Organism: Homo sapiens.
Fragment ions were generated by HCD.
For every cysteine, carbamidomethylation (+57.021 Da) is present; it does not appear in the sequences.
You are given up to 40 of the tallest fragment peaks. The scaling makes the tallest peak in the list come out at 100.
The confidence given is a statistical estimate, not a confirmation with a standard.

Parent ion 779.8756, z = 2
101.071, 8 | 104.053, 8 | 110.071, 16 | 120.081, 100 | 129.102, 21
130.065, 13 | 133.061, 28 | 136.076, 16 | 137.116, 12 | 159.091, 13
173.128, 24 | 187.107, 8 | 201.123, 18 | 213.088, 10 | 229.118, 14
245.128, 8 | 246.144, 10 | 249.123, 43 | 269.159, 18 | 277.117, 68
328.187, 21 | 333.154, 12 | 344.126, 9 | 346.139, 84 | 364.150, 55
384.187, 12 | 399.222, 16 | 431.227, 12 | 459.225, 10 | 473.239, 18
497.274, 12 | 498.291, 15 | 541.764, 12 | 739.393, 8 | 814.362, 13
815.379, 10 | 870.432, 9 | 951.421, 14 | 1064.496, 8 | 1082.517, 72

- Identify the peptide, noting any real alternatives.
  FESIPDMLELDHL, almost certain

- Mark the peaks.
  m/z 104.05: imm M
m/z 110.07: imm H
m/z 120.08: imm F
m/z 173.13: int SI-CO
m/z 201.12: int SI
m/z 213.09: int PD
m/z 229.12: int LD
m/z 249.12: a2+
m/z 269.16: y2+
m/z 277.12: b2+
m/z 344.13: int PDM
m/z 346.14: b3-H2O+
m/z 364.15: b3+
m/z 384.19: y3+
m/z 459.23: b4-H2O+
m/z 497.27: y4+
m/z 541.76: y9++
m/z 739.39: y6+
m/z 870.43: y7+
m/z 1064.50: y9-H2O+
m/z 1082.52: y9+

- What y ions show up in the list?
  y2, y3, y4, y6, y7 and y9.

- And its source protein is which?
  UTP--glucose-1-phosphate uridylyltransferase (UGP2, Q16851), residues 446 to 458.

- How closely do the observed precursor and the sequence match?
  Compared with the calculated m/z (779.8765), the error amounts to -1.2 ppm.